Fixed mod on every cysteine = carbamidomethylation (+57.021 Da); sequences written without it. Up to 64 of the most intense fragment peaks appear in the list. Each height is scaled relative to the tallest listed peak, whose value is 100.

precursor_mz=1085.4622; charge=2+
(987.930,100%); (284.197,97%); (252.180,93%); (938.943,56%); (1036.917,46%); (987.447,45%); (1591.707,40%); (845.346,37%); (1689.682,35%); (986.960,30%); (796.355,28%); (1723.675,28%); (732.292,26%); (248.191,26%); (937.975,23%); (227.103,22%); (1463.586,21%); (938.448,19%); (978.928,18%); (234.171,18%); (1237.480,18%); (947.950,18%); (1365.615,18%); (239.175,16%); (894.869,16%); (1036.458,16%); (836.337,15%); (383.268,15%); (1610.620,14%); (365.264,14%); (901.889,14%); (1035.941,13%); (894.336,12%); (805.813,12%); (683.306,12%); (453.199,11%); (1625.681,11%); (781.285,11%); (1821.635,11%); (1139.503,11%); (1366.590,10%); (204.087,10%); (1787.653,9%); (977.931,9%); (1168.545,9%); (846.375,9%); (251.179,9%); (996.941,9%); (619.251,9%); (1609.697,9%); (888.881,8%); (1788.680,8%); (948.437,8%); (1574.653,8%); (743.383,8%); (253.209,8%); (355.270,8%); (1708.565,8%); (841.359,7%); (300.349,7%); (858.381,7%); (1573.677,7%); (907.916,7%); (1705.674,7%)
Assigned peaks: [(841.359, "y6+"), (781.285, "y12++"), (1787.653, "y14+"), (894.336, "y14++"), (284.197, "b3+"), (383.268, "b4+"), (1610.620, "b14+"), (743.383, "y6-H3PO4+"), (1237.480, "y10-H3PO4+"), (619.251, "y10-H3PO4++"), (1463.586, "y12-H3PO4+"), (732.292, "y12-H3PO4++"), (1689.682, "y14-H3PO4+"), (845.346, "y14-H3PO4++"), (894.869, "y15-H3PO4++"), (355.270, "a4+"), (1036.458, "p-H3PO4++"), (453.199, "int(PEPE)")]
Likeliest peptide: ALVVPEPEPDS(ph)DS(ph)NQERK, probability 90%
Modifications: phosphorylation on S11 and phosphorylation on S13
Elemental formula: C84H138N24O39P2
Precursor error: +3.2 ppm
Matched intensity: 29%
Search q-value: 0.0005
Protein: E3 ubiquitin-protein ligase BRE1A (RNF20, Q5VTR2)
Position in protein: 126-143
Order not shown by the fragments: A1-V3, P5-E6, P7-D12, S13-N14, Q15-K18

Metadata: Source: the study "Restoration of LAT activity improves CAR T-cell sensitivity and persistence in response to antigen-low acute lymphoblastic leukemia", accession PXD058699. The origin of the sample is Homo sapiens. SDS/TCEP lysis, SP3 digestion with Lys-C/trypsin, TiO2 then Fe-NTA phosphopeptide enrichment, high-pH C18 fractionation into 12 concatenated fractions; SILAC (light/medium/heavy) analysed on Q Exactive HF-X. Sample details: strain: Jurkat (CD22BBz CAR clone) co-incubated with NALM6; material: cells; time: 15 min co-incubation; extract: phosphopeptides (TiO2 and Fe-NTA enrichment); fraction: high pH fraction 6. Digest: trypsin. Instrument: Q Exactive HF-X; fragmentation: HCD.